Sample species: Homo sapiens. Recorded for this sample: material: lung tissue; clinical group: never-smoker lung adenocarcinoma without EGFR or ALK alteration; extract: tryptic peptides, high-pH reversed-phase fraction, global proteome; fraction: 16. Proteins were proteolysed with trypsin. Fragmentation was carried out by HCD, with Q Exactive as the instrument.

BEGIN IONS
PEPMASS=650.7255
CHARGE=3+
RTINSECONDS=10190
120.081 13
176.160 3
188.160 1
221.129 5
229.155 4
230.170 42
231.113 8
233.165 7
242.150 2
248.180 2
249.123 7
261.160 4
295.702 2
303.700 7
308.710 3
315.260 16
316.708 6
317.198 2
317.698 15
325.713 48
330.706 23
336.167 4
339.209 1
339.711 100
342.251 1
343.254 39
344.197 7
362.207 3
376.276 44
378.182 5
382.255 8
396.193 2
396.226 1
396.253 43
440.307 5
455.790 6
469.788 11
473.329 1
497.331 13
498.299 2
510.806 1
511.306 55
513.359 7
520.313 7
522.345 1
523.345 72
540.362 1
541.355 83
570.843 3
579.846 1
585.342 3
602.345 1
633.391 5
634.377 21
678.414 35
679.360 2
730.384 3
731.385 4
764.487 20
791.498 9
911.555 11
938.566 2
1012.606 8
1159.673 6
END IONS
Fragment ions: 339.71 = b4^2, 541.36 = b3, 523.35 = y2, 511.31 = b7-H2O^2, 376.28 = y1, 396.25 = b5^2, 230.17 = whole tag, 343.25 = b1, 678.41 = b4, 330.71 = b4-H2O^2, 634.38 = y3-NH3, 764.49 = y4, 315.26 = a1, 120.08 = F immonium, 911.56 = y5, 469.79 = b6^2, 791.50 = b5, 231.11 = int. FT-H2O, 1012.61 = y6, 233.17 = int. LF-CO, 344.20 = int. LFT-H2O, 249.12 = int. FT, 520.31 = b7^2, 513.36 = a3, 1159.67 = y7, 221.13 = int. FT-CO, 440.31 = b2, 378.18 = int. FTF-H2O, 633.39 = y3-H2O, 336.17 = int. PTH, 261.16 = int. LF, 362.21 = int. LFT, 938.57 = b6, 396.19 = int. FTF, 242.15 = int. IQ
Match: [TMT6plex]-IPTHLFTFIQFK[TMT6plex] (very high)
PTMs: a TMT 6/10/11-plex tag on the N-terminus and a TMT 6/10/11-plex tag on K12 | Elemental formula: C91[13C]8H150N18[15N]2O20 | Precursor mass error: +0.1 ppm | Matched intensity: 83% | Bond coverage: 10 of 11 | Source protein: RNA-binding protein RO60 (RO60, P10155) | Protein's organism: Homo sapiens | Neutral mass: 1949.155 Da